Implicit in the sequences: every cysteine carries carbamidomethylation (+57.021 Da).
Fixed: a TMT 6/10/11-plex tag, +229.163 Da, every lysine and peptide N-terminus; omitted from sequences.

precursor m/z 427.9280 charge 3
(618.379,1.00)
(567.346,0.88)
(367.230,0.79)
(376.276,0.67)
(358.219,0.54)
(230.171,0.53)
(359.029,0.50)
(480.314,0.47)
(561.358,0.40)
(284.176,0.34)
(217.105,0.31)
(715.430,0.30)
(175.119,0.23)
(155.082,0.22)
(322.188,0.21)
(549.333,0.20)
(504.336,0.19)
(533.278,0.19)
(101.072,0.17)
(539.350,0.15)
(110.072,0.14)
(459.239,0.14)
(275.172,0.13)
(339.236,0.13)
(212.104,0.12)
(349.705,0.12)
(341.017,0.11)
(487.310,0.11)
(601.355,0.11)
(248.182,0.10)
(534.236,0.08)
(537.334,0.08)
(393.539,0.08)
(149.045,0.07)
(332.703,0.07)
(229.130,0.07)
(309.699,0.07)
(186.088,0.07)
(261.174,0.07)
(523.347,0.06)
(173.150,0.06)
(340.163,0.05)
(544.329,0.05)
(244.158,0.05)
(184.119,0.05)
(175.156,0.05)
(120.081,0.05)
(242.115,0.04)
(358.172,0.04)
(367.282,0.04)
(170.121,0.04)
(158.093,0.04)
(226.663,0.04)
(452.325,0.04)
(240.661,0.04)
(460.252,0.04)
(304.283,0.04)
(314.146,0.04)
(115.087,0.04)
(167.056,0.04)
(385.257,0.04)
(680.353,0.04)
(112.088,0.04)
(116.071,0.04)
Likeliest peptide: HLSPGGQK
Conf.: confident
Not ruled out: none
Bond coverage: 7 of 7 | Protein: Leukocyte receptor cluster member 4 (Mboat7, B5DFK0) | Position in protein: 386-393 | Precursor neutral mass: 1280.762 Da | Order taken from the database: none
Fragment ions: y1 376.276 | y2 504.336 | y3 561.358 | y4 618.379 | y5 715.430 | y5++ 358.219 | b1 367.230 | b1++ 184.119 | b2 480.314 | b2++ 240.661 | b3 567.346 | b3++ 284.176 | b4++ 332.703 | y2-NH3 487.310 | y2-NH3++ 244.158 | y3-NH3 544.329 | y4-NH3 601.355 | y5-NH3++ 349.705 | b3-H2O 549.333 | b3-H2O++ 275.172 | a1 339.236 | a3 539.350 | internal-PG 155.082 | internal-GQ-CO 158.093 | internal-GQ 186.088 | internal-PGG 212.104 | internal-SPG 242.115 | internal-PGGQ 340.163 | imm Q 101.072 | imm H 110.072 | cleaved tag 230.171

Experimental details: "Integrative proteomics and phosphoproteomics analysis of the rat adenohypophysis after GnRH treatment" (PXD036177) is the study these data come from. Organism(s): Rattus norvegicus. Adenohypophysis lysed in 8 M urea, reduced, alkylated, trypsin digested, TMT labelled, high-pH reverse-phase fractionated, IMAC phosphopeptide enrichment; EASY-nLC 1200 nanoLC coupled to Q Exactive HF-X, DDA, MaxQuant. The sample: material: adenohypophysis; multiplexed conditions: negative control and GnRH (gonadorelin) treated. Protease for the digest: trypsin. Method used for fragmentation: HCD.